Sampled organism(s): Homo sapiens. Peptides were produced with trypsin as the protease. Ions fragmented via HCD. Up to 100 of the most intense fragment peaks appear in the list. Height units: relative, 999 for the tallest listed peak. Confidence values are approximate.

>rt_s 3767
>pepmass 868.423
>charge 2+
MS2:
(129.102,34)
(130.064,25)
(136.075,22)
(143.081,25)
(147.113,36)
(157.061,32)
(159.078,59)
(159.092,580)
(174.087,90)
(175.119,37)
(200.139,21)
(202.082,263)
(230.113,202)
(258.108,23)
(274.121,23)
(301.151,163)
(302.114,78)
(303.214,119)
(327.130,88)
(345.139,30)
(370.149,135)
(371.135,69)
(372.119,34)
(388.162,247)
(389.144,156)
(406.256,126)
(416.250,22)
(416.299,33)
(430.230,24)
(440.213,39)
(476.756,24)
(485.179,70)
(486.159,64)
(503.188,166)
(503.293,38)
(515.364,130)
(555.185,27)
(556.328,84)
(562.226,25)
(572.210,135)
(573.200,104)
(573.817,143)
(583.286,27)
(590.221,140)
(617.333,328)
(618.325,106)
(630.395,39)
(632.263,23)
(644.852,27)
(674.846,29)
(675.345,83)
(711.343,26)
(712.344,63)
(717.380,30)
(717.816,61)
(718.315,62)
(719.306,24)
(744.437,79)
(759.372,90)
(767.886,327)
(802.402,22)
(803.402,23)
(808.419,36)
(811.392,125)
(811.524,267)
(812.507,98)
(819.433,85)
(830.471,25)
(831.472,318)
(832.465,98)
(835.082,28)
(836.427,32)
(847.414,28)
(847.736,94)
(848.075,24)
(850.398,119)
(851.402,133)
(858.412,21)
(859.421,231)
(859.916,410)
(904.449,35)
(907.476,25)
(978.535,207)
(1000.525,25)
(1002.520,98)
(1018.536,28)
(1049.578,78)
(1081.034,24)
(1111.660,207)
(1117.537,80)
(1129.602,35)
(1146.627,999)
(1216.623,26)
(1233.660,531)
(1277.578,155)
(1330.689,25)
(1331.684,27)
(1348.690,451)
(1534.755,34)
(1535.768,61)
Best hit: NSWDSPAFSNDVIRK
Conf.: very strong
Modifications: none; Molecular formula: C76H114N22O25; Backbone bonds with an ion: 13 of 14; Source protein: IQ motif and SEC7 domain-containing protein 1 (IQSEC1, Q6DN90); Residues: 511-525; Measured neutral mass: 1734.831 Da
Ions assigned: 129.102 -> y1-H2O | 147.113 -> y1 | 159.092 -> imm(W) | 174.087 -> a2 | 202.082 -> b2 | 274.121 -> internal SW | 302.114 -> internal WD | 303.214 -> y2 | 370.149 -> b3-H2O | 371.135 -> b3-NH3 | 388.162 -> b3 | 389.144 -> internal SWD | 416.299 -> y3 | 485.179 -> b4-H2O | 486.159 -> b4-NH3 | 503.188 -> b4 | 515.364 -> y4 | 562.226 -> a5 | 572.210 -> b5-H2O | 573.817 -> y10²⁺ | 590.221 -> b5 | 617.333 -> y11²⁺ | 630.395 -> y5 | 632.263 -> internal PAFSND | 674.846 -> y12²⁺ | 744.437 -> y6 | 759.372 -> y13-NH3²⁺ | 767.886 -> y13²⁺ | 802.402 -> y14-H2O²⁺ | 831.472 -> y7 | 859.421 -> p-H2O²⁺ | 859.916 -> p-NH3²⁺ | 978.535 -> y8 | 1049.578 -> y9 | 1129.602 -> y10-NH3 | 1146.627 -> y10 | 1216.623 -> y11-NH3 | 1233.660 -> y11 | 1348.690 -> y12 | 1534.755 -> y13 | 1535.768 -> y13 isotope